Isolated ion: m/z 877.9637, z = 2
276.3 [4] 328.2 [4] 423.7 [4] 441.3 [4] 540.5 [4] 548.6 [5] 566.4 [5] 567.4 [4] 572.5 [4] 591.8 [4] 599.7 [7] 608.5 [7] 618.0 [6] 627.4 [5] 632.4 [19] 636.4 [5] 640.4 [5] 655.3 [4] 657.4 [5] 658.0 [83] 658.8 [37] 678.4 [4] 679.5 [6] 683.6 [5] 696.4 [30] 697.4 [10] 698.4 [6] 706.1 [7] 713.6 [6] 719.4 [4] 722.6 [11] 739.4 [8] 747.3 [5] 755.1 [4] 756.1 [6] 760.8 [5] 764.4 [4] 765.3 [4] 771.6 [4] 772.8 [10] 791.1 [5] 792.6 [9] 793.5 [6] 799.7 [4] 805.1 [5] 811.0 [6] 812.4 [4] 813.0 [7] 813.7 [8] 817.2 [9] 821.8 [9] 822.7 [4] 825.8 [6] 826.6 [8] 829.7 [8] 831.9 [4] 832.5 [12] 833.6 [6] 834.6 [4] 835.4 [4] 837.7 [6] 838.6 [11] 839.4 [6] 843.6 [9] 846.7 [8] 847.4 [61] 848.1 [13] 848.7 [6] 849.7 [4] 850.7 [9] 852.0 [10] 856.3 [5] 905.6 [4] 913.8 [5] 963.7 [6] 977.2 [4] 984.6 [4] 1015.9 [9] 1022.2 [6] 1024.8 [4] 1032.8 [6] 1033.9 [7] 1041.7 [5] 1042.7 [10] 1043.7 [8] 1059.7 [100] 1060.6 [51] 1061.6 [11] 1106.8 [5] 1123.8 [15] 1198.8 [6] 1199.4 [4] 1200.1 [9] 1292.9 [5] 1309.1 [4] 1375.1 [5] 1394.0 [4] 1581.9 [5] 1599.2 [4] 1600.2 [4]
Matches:
1) LPTEVRPGLC[Carbamidomethyl]PATSTR (confident)
PTMs: carbamidomethylation on C10 | Theoretical neutral mass: 1753.9145 Da | Precursor mass error: -0.9 ppm | Bonds covered: 9 of 15 | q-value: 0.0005 | From protein: WAP four-disulfide core domain 2 (WFDC2, A0A8V0YTD7) | Organism: Gallus gallus | Measured neutral mass: 1753.913 Da
What each peak is: 276.3 y2, 441.3 b4, 540.5 b5, 632.4 y6, 658.0 y12 2+, 678.4 b6-H2O, 679.5 b6-NH3, 696.4 b6, 697.4 b6 iso1, 722.6 y13 2+, 792.6 y7, 821.8 y15 2+, 832.5 b8-H2O, 850.7 b8, 905.6 y8, 963.7 b9, 1041.7 y10-H2O, 1042.7 y10-NH3, 1043.7 y10-NH3 iso1, 1059.7 y10, 1060.6 y10 iso1, 1106.8 b10-NH3, 1123.8 b10, 1198.8 y11-NH3

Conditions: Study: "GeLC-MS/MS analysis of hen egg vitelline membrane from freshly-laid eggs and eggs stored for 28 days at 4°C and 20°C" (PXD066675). Species sampled: Gallus gallus. The sample: strain: Lohmann Tradition laying hens; material: egg vitelline membrane; time: 0 days (freshly laid); treatment: none (freshly laid). Digestion enzyme: trypsin. The mass spectrometer used for acquisition was LTQ Orbitrap Velos. Fragment masses are of low resolution, good to about 0.5 m/z.